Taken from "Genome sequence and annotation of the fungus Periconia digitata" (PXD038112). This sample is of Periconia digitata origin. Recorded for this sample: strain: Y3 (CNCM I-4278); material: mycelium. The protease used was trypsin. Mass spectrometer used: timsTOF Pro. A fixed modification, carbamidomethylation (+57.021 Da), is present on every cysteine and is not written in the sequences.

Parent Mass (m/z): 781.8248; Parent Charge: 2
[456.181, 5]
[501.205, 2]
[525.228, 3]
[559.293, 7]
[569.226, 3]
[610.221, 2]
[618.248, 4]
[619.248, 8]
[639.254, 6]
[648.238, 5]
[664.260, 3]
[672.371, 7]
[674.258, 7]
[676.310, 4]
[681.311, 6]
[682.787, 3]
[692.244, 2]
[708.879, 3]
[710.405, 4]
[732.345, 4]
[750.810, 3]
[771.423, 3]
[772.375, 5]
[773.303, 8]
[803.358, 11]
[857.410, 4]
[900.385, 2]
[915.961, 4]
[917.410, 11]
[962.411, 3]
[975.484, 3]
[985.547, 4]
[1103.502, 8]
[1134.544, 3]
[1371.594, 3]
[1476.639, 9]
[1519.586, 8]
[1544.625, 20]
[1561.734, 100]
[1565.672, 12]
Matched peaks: 456.181 is y4, 619.248 is y5 +Y, 732.345 is y6 +L, 803.358 is y7 +A, 917.410 is y8 +N, 1103.502 is y9 +W, 900.385 is y8-NH3, 773.303 is prec-NH3²⁺
Rank 1: SNEEWNALYDQGH
How sure: very high
Modified residues: none
Formula: C67H91N19O25
Precursor error: -5.3 ppm
Intensity explained: 18%
Bond coverage: 6 of 12
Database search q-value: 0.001
From protein: Uncharacterized protein (PDIGIT_LOCUS14105, A0A9W4USZ3)
Organism: Periconia digitata
Peptide ends: one end was not made by the enzyme